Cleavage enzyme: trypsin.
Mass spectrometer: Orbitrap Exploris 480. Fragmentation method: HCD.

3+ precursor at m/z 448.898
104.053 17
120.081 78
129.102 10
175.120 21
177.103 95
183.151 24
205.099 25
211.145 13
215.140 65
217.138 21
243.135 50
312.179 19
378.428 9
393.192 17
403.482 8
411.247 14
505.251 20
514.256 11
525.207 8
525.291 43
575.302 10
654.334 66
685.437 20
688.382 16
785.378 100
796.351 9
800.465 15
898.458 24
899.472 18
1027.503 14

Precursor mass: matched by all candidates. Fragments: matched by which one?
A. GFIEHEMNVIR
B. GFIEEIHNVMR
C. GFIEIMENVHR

Best fit: C
Counting the matched b and y ions gives 5 for A, 5 for B and 11 for C.

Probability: 99%
Fragment assignments: 785.378 is y6, 177.103 is a2, 120.081 is imm. F, 654.334 is y5, 215.140 is internal-IE-CO, 243.135 is internal-IE, 525.291 is y4, 205.099 is b2, 898.458 is y7, 175.120 is y1, 505.251 is y8-H2O^2+, 312.179 is y2, 104.053 is imm. M, 393.192 is y6^2+, 1027.503 is y8, 411.247 is y3, 514.256 is y8^2+